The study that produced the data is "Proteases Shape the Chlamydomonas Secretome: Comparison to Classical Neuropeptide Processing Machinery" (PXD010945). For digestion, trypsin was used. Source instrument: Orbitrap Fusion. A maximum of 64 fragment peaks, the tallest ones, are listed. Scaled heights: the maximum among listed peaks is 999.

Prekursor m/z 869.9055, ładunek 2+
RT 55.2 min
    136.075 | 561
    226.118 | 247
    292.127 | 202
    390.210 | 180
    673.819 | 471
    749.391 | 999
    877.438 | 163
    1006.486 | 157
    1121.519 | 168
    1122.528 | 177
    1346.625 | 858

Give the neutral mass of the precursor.
Applying (m/z − 1.00728) × 2 yields 1737.796 Da.

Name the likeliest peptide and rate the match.
AGYTPQDEQPVYQSR
Conf.: almost certain

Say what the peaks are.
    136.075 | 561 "imm(Y)"
    226.118 | 247 "internal PQ"
    292.127 | 202 "b3"
    390.210 | 180 "y3"
    673.819 | 471 "y11^2"
    749.391 | 999 "y6"
    877.438 | 163 "y7"
    1006.486 | 157 "y8"
    1121.519 | 168 "y9"
    1122.528 | 177 "y9 13C"
    1346.625 | 858 "y11"

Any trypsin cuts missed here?
No site was missed.